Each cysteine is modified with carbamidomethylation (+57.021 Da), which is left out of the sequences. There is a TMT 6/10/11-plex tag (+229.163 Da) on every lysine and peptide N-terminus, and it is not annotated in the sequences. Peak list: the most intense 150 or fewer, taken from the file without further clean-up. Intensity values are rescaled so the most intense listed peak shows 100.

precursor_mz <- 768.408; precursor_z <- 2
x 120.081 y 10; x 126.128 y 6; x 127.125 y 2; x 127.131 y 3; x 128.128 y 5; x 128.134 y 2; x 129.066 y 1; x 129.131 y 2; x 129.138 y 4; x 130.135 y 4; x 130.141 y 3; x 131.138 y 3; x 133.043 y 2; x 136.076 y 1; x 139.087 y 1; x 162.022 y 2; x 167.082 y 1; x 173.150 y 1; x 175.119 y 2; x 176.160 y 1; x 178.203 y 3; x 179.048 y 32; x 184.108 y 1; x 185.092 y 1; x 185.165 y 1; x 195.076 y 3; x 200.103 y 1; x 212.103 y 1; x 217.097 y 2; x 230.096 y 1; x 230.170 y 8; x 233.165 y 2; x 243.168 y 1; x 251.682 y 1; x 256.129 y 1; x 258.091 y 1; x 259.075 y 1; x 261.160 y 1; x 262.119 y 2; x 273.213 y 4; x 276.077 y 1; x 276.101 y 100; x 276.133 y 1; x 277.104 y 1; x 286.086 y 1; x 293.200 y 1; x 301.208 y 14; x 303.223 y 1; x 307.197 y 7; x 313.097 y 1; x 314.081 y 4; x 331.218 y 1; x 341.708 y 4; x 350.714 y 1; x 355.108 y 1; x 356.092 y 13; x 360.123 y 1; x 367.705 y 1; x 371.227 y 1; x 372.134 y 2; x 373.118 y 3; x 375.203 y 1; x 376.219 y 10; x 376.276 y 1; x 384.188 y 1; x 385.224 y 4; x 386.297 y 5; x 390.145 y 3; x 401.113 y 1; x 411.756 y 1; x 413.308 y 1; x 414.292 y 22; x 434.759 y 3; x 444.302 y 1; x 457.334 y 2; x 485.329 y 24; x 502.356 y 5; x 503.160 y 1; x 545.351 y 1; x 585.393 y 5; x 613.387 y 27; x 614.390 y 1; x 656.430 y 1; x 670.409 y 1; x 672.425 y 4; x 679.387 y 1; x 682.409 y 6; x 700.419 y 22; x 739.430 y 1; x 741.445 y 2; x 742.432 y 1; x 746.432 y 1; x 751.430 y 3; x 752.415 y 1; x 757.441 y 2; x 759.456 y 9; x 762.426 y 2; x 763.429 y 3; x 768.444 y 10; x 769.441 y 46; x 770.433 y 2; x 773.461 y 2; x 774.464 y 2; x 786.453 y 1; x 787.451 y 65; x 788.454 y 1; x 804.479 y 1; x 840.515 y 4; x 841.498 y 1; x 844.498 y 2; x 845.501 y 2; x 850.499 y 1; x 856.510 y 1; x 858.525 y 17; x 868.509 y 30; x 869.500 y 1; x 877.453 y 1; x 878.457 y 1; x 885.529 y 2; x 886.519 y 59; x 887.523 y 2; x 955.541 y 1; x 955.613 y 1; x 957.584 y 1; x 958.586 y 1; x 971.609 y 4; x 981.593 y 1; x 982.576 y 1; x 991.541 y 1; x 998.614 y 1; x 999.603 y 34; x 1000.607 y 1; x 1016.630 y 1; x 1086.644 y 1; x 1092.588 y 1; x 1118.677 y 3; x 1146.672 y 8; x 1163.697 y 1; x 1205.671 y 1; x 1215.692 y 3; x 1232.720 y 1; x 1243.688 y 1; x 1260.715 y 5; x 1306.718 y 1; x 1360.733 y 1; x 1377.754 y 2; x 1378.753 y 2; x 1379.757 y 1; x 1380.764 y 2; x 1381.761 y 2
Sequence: AIAQSSVIFNPC
Chance of being right: 99%
Competing matches: none
Modified residues: only the fixed ones | Chemical formula: C65[13C]4H111N16[15N]O20S | Explained intensity: 74% | Backbone bonds with an ion: 11 of 11 | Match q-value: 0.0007 | Protein match: Liver carboxylesterase 1 (Ces1, Q8VCC2) | Organism: Mus musculus | Observed mass: 1534.801 Da | Peptide ends: one end was not made by the enzyme | Residues the ladder does not order: none
Ions assigned: 179.05 (y1 +C), 276.10 (y2 +P), 390.15 (y3 +N), 301.21 (b1 +A), 414.29 (b2 +I), 485.33 (b3 +A), 613.39 (b4 +Q), 700.42 (b5 +S), 787.45 (b6 +S), 886.52 (b7 +V), 999.60 (b8 +I), 1146.67 (b9 +F), 1260.72 (b10 +N), 258.09 (y2-H2O), 372.13 (y3-H2O), 373.12 (y3-NH3), 682.41 (b5-H2O), 868.51 (b7-H2O), 869.50 (b7-NH3), 981.59 (b8-H2O), 982.58 (b8-NH3), 1243.69 (b10-NH3), 273.21 (a1), 386.30 (a2), 457.33 (a3), 585.39 (a4), 672.43 (a5), 759.46 (a6), 858.53 (a7), 971.61 (a8), 1118.68 (a9), 1232.72 (a10), 184.11 (internal NP-CO), 200.10 (internal AQ), 212.10 (internal NP), 233.17 (internal IF-CO), 261.16 (internal IF), 262.12 (internal FN), 375.20 (internal IFN), 120.08 (imm. F), 133.04 (imm. C(cam)), 230.17 (intact tag), 126.13 (reporter ion), 127.13 (reporter ion), 127.13 (reporter ion), 128.13 (reporter ion), 128.13 (reporter ion), 129.13 (reporter ion), 129.14 (reporter ion), 130.14 (reporter ion), 130.14 (reporter ion), 131.14 (reporter ion), 277.10 (y2+i), 614.39 (b4+i), 788.45 (b6+i), 887.52 (b7+i), 1000.61 (b8+i)

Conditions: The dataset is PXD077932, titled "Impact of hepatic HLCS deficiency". This sample is of Mus musculus origin. Sample details: run type: fraction series; material: liver; genotype: Hlcs floxed; time: 24 h fasted; tmt mix: eGFP-injected control and iCre-injected Hlcs liver knockout; fraction: 7. Peptides were generated by digestion with trypsin. Tandem mass spectra were obtained on Orbitrap Fusion Lumos by means of HCD fragmentation.